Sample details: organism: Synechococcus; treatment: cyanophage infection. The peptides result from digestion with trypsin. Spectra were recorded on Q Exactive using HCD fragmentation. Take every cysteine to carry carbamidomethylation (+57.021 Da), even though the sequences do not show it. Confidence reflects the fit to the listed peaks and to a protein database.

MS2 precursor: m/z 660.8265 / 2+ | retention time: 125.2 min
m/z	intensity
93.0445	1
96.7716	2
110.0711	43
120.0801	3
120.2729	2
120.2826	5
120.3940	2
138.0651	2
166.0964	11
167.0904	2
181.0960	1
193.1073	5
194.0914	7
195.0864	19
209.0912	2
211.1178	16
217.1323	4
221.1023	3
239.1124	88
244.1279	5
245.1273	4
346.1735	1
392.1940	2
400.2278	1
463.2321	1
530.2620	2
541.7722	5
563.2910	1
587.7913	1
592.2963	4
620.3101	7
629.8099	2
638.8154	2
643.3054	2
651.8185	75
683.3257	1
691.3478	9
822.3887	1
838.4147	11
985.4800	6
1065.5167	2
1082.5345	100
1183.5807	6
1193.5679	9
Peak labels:
| m/z | ion |
|---|---|
| 110.0711 | Imm-H |
| 120.0801 | Imm-F |
| 211.1178 | a(2) |
| 217.1323 | int PF-CO |
| 221.1023 | b(2)-H2O |
| 239.1124 | b(2) |
| 244.1279 | y(2) |
| 245.1273 | int PF |
| 346.1735 | y(6)(2+) |
| 392.1940 | int PFF |
| 400.2278 | y(3) |
| 463.2321 | int PFFA |
| 530.2620 | b(9)-H2O(2+) |
| 541.7722 | y(9)(2+) |
| 563.2910 | y(4) |
| 587.7913 | b(10)(2+) |
| 592.2963 | y(10)(2+) |
| 620.3101 | y(5) |
| 651.8185 | precursor-H2O(2+) |
| 683.3257 | b(6)-H2O |
| 691.3478 | y(6) |
| 838.4147 | y(7) |
| 985.4800 | y(8) |
| 1065.5167 | y(9)-NH3 |
| 1082.5345 | y(9) |
| 1183.5807 | y(10) |
Best match: HTPFFAGYRPQ
Estimated probability: 0.99
Modified residues: none | Formula: C63H85N17O15 | Monoisotopic mass: 1319.6411 Da | Error: -2.0 ppm | Matched intensity: 84% | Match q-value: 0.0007 | Termini: one end was not made by the enzyme | Order taken from the database: none